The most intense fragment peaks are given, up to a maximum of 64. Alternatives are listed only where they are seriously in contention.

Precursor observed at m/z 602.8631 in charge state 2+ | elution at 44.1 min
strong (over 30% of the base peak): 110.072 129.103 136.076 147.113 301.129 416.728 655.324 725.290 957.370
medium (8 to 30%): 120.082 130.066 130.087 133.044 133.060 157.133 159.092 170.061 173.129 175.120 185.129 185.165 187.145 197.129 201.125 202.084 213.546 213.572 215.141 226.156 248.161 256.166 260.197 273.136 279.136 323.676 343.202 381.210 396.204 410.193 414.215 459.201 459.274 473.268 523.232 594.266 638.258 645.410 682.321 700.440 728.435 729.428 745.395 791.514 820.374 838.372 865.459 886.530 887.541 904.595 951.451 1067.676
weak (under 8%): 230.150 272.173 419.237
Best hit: HYLPLHAILK
Estimated confidence: confident
Modifications: none; Molecular formula: C59H93N15O12; Calculated monoisotopic mass: 1203.7128 Da; Precursor mass error: -1.0 ppm; Share of listed intensity explained: 41%; Backbone bonds with an ion: 7 of 9; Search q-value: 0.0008; Source protein: Beta-hexosaminidase (hexa, A0A8M9PGT9); Residues: 184-193
Peak identities: 110.07 imm(H), 129.10 y1-H2O, 416.73 b7++, 147.11 y1, 301.13 b2, 136.08 imm(Y), 396.20 b3-H2O, 904.60 y8, 273.14 a2, 791.51 y7, 381.21 b6++, 130.09 y1-NH3, 260.20 y2, 473.27 b8++, 414.22 b3, 645.41 int. PLHAIL, 1067.68 y9, 419.24 int. PLHA

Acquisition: The sample comes from Danio rerio. Experimental condition: material: gastrointestinal tract. Enzyme: trypsin. The instrument in this experiment was Q Exactive HF; ions were fragmented by HCD.